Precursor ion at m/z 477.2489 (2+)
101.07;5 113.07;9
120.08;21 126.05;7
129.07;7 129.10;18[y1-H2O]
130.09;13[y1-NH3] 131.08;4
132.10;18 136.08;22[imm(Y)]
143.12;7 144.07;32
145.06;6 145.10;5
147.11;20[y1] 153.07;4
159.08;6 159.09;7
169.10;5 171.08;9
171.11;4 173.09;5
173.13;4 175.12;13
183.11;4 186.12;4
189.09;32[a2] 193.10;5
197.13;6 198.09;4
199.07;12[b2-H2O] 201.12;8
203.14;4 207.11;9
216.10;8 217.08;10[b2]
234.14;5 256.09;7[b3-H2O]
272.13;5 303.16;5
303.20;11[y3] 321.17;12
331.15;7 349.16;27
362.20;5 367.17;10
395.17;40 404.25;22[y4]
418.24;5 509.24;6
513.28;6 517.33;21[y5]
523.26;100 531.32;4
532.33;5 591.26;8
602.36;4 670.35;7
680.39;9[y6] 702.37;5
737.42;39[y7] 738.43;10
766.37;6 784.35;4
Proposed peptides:
* DTGYLTGVK (99%)
Chemical formula: C42H68N10O15 | Precursor error: -3.5 ppm | Bonds covered: 6 of 8 | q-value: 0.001 | Taxon: Vibrio cholerae | Precursor neutral mass: 952.483 Da | Residues whose order the peaks leave open: D1-T2, G7-V8

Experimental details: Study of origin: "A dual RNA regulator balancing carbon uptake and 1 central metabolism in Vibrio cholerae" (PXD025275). Sampled organism(s): Vibrio cholerae O1 biovar El Tor str. N16961. Recorded for this sample: material: cell lysate immunoprecipitate; genotype: wild type with SPA-tagged vcdP over-expression plasmid; treatment: anti-FLAG pull-down; medium: LB; time: mid-log phase. Proteolysis: trypsin. Instrument and fragmentation method: Q Exactive Plus, HCD.